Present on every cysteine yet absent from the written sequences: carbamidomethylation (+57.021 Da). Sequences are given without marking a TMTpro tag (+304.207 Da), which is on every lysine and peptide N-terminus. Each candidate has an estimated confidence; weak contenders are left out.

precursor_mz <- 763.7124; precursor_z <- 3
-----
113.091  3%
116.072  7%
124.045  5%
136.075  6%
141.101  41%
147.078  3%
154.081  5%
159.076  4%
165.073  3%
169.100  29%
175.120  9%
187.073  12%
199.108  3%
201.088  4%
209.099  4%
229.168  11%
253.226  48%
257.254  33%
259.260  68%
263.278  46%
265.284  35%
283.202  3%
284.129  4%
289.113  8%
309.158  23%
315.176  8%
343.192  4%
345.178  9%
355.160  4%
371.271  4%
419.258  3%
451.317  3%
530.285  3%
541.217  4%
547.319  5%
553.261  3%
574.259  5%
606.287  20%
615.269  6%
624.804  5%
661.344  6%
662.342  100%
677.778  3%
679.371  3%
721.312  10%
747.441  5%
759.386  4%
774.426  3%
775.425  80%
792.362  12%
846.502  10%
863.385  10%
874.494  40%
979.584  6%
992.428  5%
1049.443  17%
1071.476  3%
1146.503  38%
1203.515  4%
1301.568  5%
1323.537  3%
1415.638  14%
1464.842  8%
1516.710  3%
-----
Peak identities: 159.076 (internal GE-CO), 175.120 (y1), 187.073 (internal GE), 199.108 (internal TP), 201.088 (internal EA), 355.160 (internal PGEA), 419.258 (b1), 530.285 (b3-NH3), 547.319 (b3), 553.261 (internal PATPGE), 606.287 (y6), 615.269 (y13-H2O 2+), 662.342 (b4), 721.312 (y7), 775.425 (b5), 846.502 (a6), 863.385 (y9), 874.494 (b6), 992.428 (y10), 1049.443 (y11), 1146.503 (y12), 1301.568 (y14-NH3), 1415.638 (y15)
Match: NAGDLVPATPGEAADAESGSR (99%)
Molecular formula: C88[13C]7H154N26[15N]2O37 | Theoretical neutral mass: 2288.1205 Da | Explained intensity: 45% | Bond coverage: 12 of 20 | Order not shown by the fragments: A2-G3, P7-T9, A16-S20

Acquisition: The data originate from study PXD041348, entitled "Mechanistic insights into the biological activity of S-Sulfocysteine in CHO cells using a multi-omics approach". The sample was prepared from Cricetulus griseus. Sample details: run type: fraction series; strain: CHO-K1 GS; material: cells; extract: tryptic peptides, high pH reversed-phase fraction; fraction: fraction 1. The proteins underwent trypsin digestion. Acquisition was done on timsTOF Pro.